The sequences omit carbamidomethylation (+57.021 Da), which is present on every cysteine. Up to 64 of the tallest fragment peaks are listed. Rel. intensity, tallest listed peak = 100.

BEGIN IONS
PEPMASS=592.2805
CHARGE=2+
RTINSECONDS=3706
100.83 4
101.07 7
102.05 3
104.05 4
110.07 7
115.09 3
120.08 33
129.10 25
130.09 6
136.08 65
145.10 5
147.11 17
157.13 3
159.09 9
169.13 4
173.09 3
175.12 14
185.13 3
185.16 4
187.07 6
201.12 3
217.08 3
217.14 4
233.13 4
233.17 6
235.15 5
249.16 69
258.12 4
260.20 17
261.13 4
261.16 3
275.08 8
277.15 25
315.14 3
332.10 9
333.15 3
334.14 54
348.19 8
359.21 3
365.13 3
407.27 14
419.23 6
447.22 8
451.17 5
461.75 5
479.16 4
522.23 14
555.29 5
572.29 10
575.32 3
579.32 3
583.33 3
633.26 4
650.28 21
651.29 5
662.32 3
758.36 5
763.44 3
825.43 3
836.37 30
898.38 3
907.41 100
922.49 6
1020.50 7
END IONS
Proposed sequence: YIAWQSMER (prob. 99%)
Formula: C53H78N14O15S
Monoisotopic mass: 1182.5492 Da
Error: -2.3 ppm
Precursor neutral mass: 1182.546 Da
Order taken from the database: W4-Q5, S6-E8
Peak assignments:
mz,ion
101.07,Q immonium
102.05,E immonium
104.05,M immonium
136.08,Y immonium
157.13,int IA-CO
159.09,W immonium
175.12,y1
185.13,int IA
249.16,a2
277.15,b2
348.19,b3
522.23,y4
633.26,y5-NH3
836.37,y6
907.41,y7
1020.50,y8

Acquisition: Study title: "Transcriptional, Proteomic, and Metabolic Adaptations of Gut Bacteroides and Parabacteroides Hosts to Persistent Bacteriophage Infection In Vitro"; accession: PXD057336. Protease used: trypsin. Acquired on Orbitrap Exploris 480 with HCD.